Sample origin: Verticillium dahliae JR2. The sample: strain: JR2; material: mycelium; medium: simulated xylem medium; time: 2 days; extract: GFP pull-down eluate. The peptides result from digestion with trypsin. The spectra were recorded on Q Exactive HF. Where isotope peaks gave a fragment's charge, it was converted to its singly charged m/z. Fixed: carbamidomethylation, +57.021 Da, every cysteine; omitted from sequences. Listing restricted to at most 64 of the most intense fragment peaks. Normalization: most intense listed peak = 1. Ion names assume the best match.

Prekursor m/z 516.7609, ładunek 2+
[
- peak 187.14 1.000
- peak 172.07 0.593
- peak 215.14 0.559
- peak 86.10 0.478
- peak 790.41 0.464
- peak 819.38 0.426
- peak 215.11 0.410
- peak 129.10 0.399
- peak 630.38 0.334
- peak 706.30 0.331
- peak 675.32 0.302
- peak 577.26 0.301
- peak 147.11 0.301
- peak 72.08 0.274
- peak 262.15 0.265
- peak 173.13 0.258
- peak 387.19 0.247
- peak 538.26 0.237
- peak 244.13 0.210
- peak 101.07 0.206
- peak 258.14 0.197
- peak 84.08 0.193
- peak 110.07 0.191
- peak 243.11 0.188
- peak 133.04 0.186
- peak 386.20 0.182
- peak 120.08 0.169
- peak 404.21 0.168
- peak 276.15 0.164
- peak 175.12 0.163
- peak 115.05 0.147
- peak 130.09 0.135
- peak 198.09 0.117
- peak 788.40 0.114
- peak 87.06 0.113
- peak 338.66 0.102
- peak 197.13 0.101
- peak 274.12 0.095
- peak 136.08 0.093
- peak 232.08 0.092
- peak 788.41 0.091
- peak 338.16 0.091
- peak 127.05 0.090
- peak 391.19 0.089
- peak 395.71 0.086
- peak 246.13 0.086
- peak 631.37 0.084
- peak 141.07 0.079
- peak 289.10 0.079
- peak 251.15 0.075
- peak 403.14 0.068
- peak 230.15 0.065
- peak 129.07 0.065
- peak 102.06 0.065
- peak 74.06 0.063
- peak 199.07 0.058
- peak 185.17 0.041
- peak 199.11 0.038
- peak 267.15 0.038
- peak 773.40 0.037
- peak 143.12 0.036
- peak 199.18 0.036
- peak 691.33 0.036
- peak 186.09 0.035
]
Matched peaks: 84.08 immonium K-NH3 | 86.10 immonium L/I | 87.06 a2+ | 101.07 immonium Q | 102.06 immonium E | 115.05 b2+ | 129.10 y1-H2O+ | 130.09 y1-NH3+ | 133.04 immonium C(cam) | 147.11 y1+ | 172.07 b3+ | 186.09 int GGA | 215.11 a4+ | 243.11 b4+ | 258.14 y2-H2O+ | 276.15 y2+ | 289.10 int GAC | 386.20 y3-H2O+ | 387.19 y3-NH3+ | 395.71 y6++ | 403.14 b5+ | 404.21 y3+ | 630.38 y5+ | 790.41 y6+
Candidate sequences: {"GGGACLLQEK": "99%"}
Monoisotopic mass: 1031.5070 Da | Mass error: +0.3 ppm | Matched intensity: 45% | Cleavages seen: 7 of 9 | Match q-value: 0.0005 | Measured neutral mass: 1031.507 Da | Residues whose order the peaks leave open: none